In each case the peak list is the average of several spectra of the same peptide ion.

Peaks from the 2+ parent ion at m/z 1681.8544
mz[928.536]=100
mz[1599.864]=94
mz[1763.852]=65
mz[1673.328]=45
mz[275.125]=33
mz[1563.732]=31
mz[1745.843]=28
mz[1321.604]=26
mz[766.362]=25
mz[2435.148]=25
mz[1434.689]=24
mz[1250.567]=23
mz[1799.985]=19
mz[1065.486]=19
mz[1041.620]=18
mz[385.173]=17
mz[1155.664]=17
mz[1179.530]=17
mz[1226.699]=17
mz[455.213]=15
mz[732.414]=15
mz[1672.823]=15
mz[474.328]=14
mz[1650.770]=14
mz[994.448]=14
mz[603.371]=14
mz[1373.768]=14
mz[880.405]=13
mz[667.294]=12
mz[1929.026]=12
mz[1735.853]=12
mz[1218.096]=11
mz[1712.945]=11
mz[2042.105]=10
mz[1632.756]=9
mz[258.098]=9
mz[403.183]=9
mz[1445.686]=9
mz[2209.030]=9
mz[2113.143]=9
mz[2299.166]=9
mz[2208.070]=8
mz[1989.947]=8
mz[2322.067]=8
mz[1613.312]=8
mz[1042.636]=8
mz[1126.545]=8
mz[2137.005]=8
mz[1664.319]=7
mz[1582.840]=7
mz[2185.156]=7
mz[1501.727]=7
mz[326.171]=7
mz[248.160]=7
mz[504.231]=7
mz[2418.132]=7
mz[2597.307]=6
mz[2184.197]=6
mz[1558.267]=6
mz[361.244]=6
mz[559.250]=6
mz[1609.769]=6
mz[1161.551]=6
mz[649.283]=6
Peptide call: HHQTYVNNANAALESLPEFANLPVEELITK - 0.99
Share of listed intensity explained: 88%
Protein: Superoxide dismutase [Mn] (sodA, P00448)
Protein positions: 31-60
Assigned peaks: 248.16 y2, 361.24 y3, 474.33 y4, 603.37 y5, 732.41 y6, 928.54 y8, 1041.62 y9, 1155.66 y10, 1226.70 y11, 1373.77 y12, 1599.86 y14, 1712.95 y15, 1799.99 y16, 1929.03 y17, 2042.11 y18, 2113.14 y19, 2184.20 y20, 1613.31 y29²⁺, 275.13 b2, 403.18 b3, 504.23 b4, 667.29 b5, 766.36 b6, 880.41 b7, 994.45 b8, 1065.49 b9, 1179.53 b10, 1250.57 b11, 1321.60 b12, 1434.69 b13, 1563.73 b14, 1650.77 b15, 1763.85 b16, 1989.95 b18, 2137.01 b19, 1161.55 b21²⁺, 1218.10 b22²⁺, 1501.73 b27²⁺, 1558.27 b28²⁺, 1582.84 y14-NH3, 385.17 b3-H2O, 649.28 b5-H2O, 1632.76 b15-H2O, 1745.84 b16-H2O, 2418.13 b22-NH3, 1735.85 a16, 1673.33 precursor-NH3²⁺, 326.17 PVE internal, 455.21 PVEE internal, 559.25 PEFAN internal, 1042.64 y9 M+1

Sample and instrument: The sample is from Escherichia coli. The fragments were produced by HCD.